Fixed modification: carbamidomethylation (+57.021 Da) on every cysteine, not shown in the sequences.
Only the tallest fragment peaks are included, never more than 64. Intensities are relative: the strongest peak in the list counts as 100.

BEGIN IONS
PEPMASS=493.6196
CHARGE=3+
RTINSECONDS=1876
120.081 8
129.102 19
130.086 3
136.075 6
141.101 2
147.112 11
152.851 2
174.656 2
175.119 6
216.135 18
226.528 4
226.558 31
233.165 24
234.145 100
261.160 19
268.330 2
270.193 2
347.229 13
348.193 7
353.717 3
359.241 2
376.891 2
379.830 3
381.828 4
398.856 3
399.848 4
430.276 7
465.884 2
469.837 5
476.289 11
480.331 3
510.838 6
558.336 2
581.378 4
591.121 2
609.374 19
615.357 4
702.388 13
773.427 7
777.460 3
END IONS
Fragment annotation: 175.119 is y1 +R, 359.241 is y3 +LA, 430.276 is y4 +A, 558.336 is y5 +Q, 615.357 is y6 +G, 702.388 is y7 +S, 773.427 is y8 +A, 270.193 is b2 +LR, 480.331 is b4 +PL, 609.374 is b5 +E, 353.717 is b6(2+) +P, 777.460 is b7 +A, 581.378 is a5
Shortlist:
1) LRPLEPASGQALAR [very strong, 99%]
Calculated monoisotopic mass: 1477.8365 Da | Precursor mass error: +0.3 ppm | Intensity explained: 19% | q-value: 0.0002 | Observed mass: 1477.837 Da

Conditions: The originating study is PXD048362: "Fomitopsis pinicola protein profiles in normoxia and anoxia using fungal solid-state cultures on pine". organism=Fomitopsis pinicola. The proteins underwent trypsin digestion. Mass spectrometer: Orbitrap Exploris 480.